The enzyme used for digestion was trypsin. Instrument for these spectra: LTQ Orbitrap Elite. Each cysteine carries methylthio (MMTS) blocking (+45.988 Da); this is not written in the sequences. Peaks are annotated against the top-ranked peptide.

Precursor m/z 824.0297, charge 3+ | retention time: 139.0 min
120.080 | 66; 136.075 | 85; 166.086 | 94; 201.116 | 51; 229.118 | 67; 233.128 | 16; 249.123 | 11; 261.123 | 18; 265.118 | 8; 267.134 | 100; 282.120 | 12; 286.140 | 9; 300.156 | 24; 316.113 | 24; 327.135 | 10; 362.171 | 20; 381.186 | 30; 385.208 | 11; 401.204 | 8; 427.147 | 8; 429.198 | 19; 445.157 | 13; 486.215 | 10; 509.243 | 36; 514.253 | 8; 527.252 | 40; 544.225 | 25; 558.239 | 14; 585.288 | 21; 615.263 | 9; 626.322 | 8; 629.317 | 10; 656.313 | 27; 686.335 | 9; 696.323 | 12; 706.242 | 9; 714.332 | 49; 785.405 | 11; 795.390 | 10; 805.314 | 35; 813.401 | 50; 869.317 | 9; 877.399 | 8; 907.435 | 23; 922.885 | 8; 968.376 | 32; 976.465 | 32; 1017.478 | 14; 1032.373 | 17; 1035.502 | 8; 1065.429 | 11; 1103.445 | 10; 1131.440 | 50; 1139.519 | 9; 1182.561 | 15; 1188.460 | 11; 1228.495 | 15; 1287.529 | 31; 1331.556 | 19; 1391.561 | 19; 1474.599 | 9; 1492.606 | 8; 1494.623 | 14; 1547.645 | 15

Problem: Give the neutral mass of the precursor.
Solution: 2469.067 Da, the result of (m/z minus 1.00728) times 3.

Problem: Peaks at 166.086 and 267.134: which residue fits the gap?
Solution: Taking the difference yields 101.048, in agreement with threonine (T), residue mass 101.048.

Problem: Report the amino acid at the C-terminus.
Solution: That is phenylalanine (F).

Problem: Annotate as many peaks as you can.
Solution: 120.080 -> imm(F), 136.075 -> imm(Y), 166.086 -> y1, 229.118 -> b2, 233.128 -> int. PY-CO, 249.123 -> y2-H2O, 261.123 -> int. PY, 265.118 -> int. YT, 267.134 -> y2, 282.120 -> int. GSH, 286.140 -> int. DLG, 300.156 -> b3, 316.113 -> int. AED, 327.135 -> int. YY, 362.171 -> int. PYT, 381.186 -> int. GSHV, 385.208 -> int. DLGV, 401.204 -> a4, 429.198 -> b4, 445.157 -> int. EAED, 509.243 -> y4-H2O, 527.252 -> y4, 544.225 -> b5, 626.322 -> y5, 686.335 -> a7, 696.323 -> b7-H2O, 714.332 -> b7, 785.405 -> a8, 795.390 -> b8-H2O, 813.401 -> b8, 907.435 -> y8, 922.885 -> b16(2+), 976.465 -> b9, 1017.478 -> y9-H2O, 1035.502 -> y9, 1139.519 -> b10, 1182.561 -> y10, 1331.556 -> y11, 1494.623 -> y12

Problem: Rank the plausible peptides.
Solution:
  VEAEDLGVYYCFQGSHVPYTF (confidence 99%)

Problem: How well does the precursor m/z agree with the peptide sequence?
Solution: m/z calculated: 824.0292. Resulting error: +0.6 ppm.

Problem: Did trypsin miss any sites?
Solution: There are none.